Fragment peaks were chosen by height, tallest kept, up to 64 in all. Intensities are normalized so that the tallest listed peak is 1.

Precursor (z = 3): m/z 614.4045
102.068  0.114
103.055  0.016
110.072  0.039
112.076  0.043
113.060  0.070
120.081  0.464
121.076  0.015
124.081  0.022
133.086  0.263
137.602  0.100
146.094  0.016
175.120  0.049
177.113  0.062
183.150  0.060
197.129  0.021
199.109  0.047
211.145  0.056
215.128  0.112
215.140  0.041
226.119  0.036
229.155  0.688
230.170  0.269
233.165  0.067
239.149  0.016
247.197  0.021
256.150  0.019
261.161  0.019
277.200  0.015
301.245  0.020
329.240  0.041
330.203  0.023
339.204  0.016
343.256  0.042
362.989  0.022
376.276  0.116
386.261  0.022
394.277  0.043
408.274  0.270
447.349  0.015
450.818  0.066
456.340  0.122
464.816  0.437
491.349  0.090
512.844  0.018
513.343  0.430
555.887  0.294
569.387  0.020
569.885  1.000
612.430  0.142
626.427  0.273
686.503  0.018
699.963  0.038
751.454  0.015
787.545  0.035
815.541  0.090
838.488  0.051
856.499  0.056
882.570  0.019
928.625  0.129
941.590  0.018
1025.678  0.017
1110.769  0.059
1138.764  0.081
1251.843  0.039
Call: (+229.16)-VK(+229.16)ELPLIFITPL
Probability correct: 99%
Modified residues: a TMT 6/10/11-plex tag on the N-terminus and a TMT 6/10/11-plex tag on K2 | Formula: C85[13C]8H155N15[15N]2O20 | Theoretical neutral mass: 1840.1843 Da | Intensity explained: 67% | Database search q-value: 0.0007 | From protein: Titin (Ttn, A2ASS6) | Taxon: Mus musculus | Termini: one end was not made by the enzyme
What each peak is:
102.068  0.114 unknown
103.055  0.016 unknown
110.072  0.039 unknown
112.076  0.043 unknown
113.060  0.070 unknown
120.081  0.464 imm. F
121.076  0.015 unknown
124.081  0.022 unknown
133.086  0.263 unknown
137.602  0.100 unknown
146.094  0.016 unknown
175.120  0.049 unknown
177.113  0.062 unknown
183.150  0.060 unknown
197.129  0.021 internal-IT-H2O
199.109  0.047 internal-TP
211.145  0.056 y2-H2O+
215.128  0.112 unknown
215.140  0.041 internal-IT
226.119  0.036 unknown
229.155  0.688 y2+
230.170  0.269 intact tag
233.165  0.067 internal-IF-CO
239.149  0.016 unknown
247.197  0.021 unknown
256.150  0.019 unknown
261.161  0.019 internal-IF
277.200  0.015 unknown
301.245  0.020 a1+
329.240  0.041 b1+
330.203  0.023 y3+
339.204  0.016 unknown
343.256  0.042 unknown
362.989  0.022 unknown
376.276  0.116 unknown
386.261  0.022 unknown
394.277  0.043 unknown
408.274  0.270 b3++
447.349  0.015 unknown
450.818  0.066 unknown
456.340  0.122 unknown
464.816  0.437 b4++
491.349  0.090 unknown
512.844  0.018 unknown
513.343  0.430 b5++
555.887  0.294 unknown
569.387  0.020 unknown
569.885  1.000 b6++
612.430  0.142 unknown
626.427  0.273 b7++
686.503  0.018 b2+
699.963  0.038 b8++
751.454  0.015 unknown
787.545  0.035 a3+
815.541  0.090 b3+
838.488  0.051 unknown
856.499  0.056 unknown
882.570  0.019 unknown
928.625  0.129 b4+
941.590  0.018 unknown
1025.678  0.017 b5+
1110.769  0.059 a6+
1138.764  0.081 b6+
1251.843  0.039 b7+

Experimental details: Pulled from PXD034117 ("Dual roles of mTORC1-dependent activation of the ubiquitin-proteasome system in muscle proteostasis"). The sample was prepared from Mus musculus. The sample: material: skeletal muscle. The peptides come from proteins digested with trypsin. Run on Q Exactive HF.